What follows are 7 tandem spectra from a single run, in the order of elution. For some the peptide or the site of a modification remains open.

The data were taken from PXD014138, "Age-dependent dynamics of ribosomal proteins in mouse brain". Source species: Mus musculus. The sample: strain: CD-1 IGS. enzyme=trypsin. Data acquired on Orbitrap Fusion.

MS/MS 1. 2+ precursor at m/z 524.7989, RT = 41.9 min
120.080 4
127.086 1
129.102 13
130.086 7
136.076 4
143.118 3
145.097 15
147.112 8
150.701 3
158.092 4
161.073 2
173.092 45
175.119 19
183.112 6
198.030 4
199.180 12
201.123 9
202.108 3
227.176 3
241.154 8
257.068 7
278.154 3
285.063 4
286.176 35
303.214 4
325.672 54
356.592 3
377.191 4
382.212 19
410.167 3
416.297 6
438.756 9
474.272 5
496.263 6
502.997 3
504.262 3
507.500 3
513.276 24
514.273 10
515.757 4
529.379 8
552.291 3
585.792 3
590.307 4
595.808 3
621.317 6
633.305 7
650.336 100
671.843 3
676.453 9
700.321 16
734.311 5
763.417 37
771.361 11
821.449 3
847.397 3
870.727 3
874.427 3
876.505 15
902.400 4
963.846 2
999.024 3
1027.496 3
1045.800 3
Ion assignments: {"a2": 145.10, "y1-NH3": 158.09, "b2": 173.09, "y1": 175.12, "int. LI-CO": 199.18, "int. LI": 227.18, "b3": 286.18, "y6^2+": 325.67, "y7^2+": 382.21, "y8^2+": 438.76, "y9^2+": 474.27, "y5": 513.28, "y6-NH3": 633.31, "y6": 650.34, "y7": 763.42, "y8": 876.51}
Possible sequences:
1) TALIHD(-h2o)GLAR (fair)
Measured neutral mass: 1047.583 Da

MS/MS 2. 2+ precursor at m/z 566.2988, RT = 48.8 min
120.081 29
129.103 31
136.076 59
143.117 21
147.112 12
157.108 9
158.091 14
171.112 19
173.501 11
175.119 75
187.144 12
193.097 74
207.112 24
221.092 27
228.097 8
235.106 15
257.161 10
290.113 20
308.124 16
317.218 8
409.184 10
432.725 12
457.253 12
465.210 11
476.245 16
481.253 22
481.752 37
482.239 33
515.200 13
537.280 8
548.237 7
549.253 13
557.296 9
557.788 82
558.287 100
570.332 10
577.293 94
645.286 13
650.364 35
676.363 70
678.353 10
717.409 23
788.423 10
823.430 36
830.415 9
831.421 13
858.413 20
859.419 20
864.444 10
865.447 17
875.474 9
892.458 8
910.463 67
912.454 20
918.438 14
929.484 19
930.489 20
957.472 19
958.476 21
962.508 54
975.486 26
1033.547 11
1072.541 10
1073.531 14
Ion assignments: {"imm. F": 120.08, "y1-H2O": 157.11, "y1-NH3": 158.09, "y1": 175.12, "y2-NH3": 257.16, "b4-NH3": 465.21, "b4": 482.24, "p-H2O^2+": 557.30, "p-NH3^2+": 557.79, "p-NH3^2+ isotope": 558.29, "y6": 650.36, "a8": 830.42, "b8": 858.41, "b8 isotope": 859.42, "a9": 929.48, "a9 isotope": 930.49, "b9": 957.47, "y9-NH3": 958.48, "y9": 975.49}
Possible sequences:
1) RLN(-nh3)DFASAVR (tentative)
Measured neutral mass: 1130.583 Da

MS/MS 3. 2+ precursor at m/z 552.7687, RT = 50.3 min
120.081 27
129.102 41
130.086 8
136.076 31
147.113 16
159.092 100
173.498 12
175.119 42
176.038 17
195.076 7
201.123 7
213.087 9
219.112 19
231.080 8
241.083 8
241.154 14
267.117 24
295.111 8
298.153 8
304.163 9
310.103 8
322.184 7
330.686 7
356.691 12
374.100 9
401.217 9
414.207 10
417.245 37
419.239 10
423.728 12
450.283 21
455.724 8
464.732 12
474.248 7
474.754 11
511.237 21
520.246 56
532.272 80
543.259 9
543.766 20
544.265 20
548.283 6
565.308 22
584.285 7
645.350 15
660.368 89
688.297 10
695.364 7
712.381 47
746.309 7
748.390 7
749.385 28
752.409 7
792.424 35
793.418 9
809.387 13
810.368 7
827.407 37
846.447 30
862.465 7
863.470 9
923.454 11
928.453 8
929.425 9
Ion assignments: {"imm. W": 159.09, "y1": 175.12, "b2-H2O": 241.08, "y2": 304.16, "y5^2+": 330.69, "y3": 417.25, "y6^2+": 423.73, "y7^2+": 474.25, "y4": 532.27, "p-H2O^2+": 543.77, "p-H2O^2+ isotope": 544.27, "y5": 660.37, "b5": 688.30, "y6": 846.45}
Possible sequences:
1) (fo)-ETWKDIER (fair)
2) ET(fo)WKDIER (speculative)
Measured neutral mass: 1103.523 Da

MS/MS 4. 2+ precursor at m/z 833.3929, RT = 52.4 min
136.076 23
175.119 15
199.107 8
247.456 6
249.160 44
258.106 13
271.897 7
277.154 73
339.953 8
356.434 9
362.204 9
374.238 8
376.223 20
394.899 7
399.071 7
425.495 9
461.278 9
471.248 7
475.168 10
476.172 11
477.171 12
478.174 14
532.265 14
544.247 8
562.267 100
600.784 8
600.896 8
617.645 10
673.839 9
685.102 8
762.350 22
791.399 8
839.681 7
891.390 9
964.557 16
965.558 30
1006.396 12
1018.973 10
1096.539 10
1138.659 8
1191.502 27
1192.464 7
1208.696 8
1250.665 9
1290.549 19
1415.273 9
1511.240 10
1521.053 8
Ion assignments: {"imm. Y": 136.08, "a2": 249.16, "b2": 277.15, "b3": 376.22, "y5-H2O": 544.25, "y5": 562.27, "y7": 762.35, "y8": 891.39, "y9": 1006.40, "y11": 1191.50, "y12": 1290.55}
Possible sequences:
1) YLVVNADEGE(me)PGTC(cam)K (good)
Calculated mass: 1664.7716 Da
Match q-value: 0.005
Measured neutral mass: 1664.771 Da

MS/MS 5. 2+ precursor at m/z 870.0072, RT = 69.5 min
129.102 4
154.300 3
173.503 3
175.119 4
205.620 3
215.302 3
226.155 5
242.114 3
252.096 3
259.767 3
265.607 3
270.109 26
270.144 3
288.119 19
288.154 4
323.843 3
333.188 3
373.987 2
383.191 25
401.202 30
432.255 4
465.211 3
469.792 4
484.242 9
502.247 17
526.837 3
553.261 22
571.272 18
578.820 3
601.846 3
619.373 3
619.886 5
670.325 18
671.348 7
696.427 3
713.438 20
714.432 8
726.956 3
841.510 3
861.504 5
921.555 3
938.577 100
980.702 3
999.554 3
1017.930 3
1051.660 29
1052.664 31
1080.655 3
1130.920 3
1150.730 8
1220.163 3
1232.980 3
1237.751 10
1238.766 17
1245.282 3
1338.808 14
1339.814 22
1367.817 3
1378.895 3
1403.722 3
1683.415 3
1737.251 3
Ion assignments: {"y1": 175.12, "int. PK": 226.16, "b3-H2O": 270.11, "int. TSV-H2O": 270.14, "b3": 288.12, "int. TSV": 288.15, "y3": 333.19, "b4-H2O": 383.19, "b4": 401.20, "y4": 432.26, "y9^2+": 469.79, "b5-H2O": 484.24, "b5": 502.25, "b6-H2O": 571.27, "y9-NH3": 921.56, "y9": 938.58, "y10": 1051.66, "y10 isotope": 1052.66, "y11": 1150.73, "y12": 1237.75, "y13": 1338.81, "y13 isotope": 1339.81}
Possible sequences:
1) (fo)-GTTITSVLPKPALVASR (fair)
Measured neutral mass: 1738.000 Da

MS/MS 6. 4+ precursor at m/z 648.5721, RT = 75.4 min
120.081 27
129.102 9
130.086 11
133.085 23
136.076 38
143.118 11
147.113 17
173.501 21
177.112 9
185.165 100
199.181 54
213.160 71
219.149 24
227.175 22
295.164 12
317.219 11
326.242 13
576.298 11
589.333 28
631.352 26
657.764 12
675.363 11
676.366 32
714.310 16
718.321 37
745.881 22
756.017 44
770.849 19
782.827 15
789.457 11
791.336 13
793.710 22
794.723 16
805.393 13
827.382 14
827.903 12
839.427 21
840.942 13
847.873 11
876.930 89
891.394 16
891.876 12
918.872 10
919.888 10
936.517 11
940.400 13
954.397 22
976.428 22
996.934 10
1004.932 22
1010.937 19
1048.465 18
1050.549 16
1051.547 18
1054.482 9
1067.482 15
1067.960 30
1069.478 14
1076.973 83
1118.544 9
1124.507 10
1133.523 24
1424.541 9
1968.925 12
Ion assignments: {"imm. F": 120.08, "y1-H2O": 129.10, "y1-NH3": 130.09, "imm. Y": 136.08, "y1": 147.11, "a2": 185.17, "int. LI-CO": 199.18, "b2": 213.16, "int. LI": 227.18, "y6^2+": 295.16, "y3": 317.22, "b3": 326.24, "y6": 589.33, "y7": 676.37, "y15-NH3^2+": 782.83, "y15^2+": 791.34, "y8": 839.43, "y16^2+": 847.87, "y17^2+": 891.39, "y19^2+": 976.43, "y20^2+": 1004.93, "y21^2+": 1048.47, "y22-H2O^2+": 1067.96, "y22^2+": 1076.97, "y23-H2O^2+": 1124.51, "y23^2+": 1133.52}
Possible sequences:
1) VLILGSGGLSIGQAGEFDYSGSQAVK plus a calcium ion in place of two protons (+37.947 Da), site not determined (good)
Measured neutral mass: 2590.259 Da

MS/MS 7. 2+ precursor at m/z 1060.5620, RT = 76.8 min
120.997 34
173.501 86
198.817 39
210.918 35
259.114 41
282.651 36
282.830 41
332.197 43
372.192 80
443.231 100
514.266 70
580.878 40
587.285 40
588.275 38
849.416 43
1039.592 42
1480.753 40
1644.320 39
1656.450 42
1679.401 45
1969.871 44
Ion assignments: {"b2": 259.11, "b3": 372.19, "b4": 443.23, "b5": 514.27, "b12-NH3^2+": 588.28, "y9-NH3": 1039.59}
Possible sequences:
1) (fo)-MVLAAAGGVEHQQLLDLAQK (tentative)
Measured neutral mass: 2119.109 Da